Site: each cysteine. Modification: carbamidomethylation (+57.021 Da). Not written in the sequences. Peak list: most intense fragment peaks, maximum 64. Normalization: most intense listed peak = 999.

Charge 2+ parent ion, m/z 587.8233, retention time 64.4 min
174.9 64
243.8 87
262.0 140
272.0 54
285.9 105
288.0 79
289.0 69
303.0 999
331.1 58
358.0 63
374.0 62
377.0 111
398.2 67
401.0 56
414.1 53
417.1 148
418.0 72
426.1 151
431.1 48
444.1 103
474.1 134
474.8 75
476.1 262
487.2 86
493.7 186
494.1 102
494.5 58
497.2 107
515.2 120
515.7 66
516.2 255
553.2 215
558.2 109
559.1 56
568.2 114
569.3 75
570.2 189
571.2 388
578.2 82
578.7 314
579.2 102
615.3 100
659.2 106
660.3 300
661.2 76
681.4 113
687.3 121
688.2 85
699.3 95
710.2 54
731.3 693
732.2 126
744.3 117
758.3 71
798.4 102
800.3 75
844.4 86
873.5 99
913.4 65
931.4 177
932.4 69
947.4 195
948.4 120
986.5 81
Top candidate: SGVSIAAIVDSR
Probability correct: 99%
Alternative assignments: none
Calculated mass: 1173.6354 Da | Precursor mass error: -2.8 ppm | Matched intensity: 51% | Bonds covered: 8 of 11 | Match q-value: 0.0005 | Observed mass: 1173.632 Da
Assignments:
262.0  y2 +SR
377.0  y3 +D
476.1  y4 +V
660.3  y6 +AI
731.3  y7 +A
844.4  y8 +I
931.4  y9 +S
515.7  y10 2+ +V
331.1  b4
444.1  b5 +I
515.2  b6 +A
699.3  b8 +AI
798.4  b9 +V
426.1  b5-H2O
497.2  b6-H2O
568.2  b7-H2O
681.4  b8-H2O
303.0  a4
487.2  a6
578.7  prec-H2O 2+
661.2  y6 M+1
732.2  y7 M+1
932.4  y9 M+1

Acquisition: The sample comes from Rhizobium cf. leguminosarum. Whole-cell lysates in SDS buffer, acetone precipitation, urea/thiourea resuspension, TCEP reduction, chloroacetamide alkylation, overnight trypsin digestion, C18 StageTip cleanup; label-free DDA on LTQ Orbitrap Elite. Sample details: material: whole cell lysate; treatment: sulfoquinovose. The proteins had been digested by trypsin. Mass spectrometer LTQ Orbitrap Elite, fragmentation CID. Fragment tolerance: 0.5 m/z.